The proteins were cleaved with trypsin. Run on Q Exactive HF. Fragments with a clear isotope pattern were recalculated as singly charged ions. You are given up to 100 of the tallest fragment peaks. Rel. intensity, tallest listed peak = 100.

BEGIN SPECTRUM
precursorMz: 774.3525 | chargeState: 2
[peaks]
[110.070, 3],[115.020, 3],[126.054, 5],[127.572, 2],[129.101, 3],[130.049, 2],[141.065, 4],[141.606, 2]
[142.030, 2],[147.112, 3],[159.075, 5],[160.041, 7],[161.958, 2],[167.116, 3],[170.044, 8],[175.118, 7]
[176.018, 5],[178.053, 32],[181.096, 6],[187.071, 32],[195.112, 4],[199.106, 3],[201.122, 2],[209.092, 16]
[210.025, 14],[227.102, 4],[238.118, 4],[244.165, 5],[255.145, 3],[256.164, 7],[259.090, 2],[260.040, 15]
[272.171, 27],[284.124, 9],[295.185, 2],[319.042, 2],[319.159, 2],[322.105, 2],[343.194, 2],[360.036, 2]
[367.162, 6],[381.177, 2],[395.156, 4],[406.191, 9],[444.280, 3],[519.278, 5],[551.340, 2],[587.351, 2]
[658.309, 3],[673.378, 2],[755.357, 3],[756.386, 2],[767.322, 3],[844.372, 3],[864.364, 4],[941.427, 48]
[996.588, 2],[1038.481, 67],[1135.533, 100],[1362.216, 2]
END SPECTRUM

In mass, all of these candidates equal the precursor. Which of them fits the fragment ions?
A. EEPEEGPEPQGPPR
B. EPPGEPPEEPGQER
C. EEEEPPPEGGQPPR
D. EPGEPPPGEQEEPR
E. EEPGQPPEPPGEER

D. Match counts for b and y ions: 3 for A, 6 for B, 3 for C, 9 for D and 4 for E.

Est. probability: 99%
Peaks accounted for:
- y1 +R, 175.118
- y2 +P, 272.171
- y5 +QEE, 658.309
- y7 +GE, 844.372
- y8 +P, 941.427
- y9 +P, 1038.481
- y10 +P, 1135.533
- b2 +EP, 227.102
- b3 +G, 284.124
- y2-NH3, 255.145
- b2-H2O, 209.092
- b4-H2O, 395.156
- a2, 199.106
- GE-CO internal, 159.075
- PP-CO internal, 167.116
- GE internal, 187.071
- PP internal, 195.112
- EE internal, 259.090
- PGEP internal, 381.177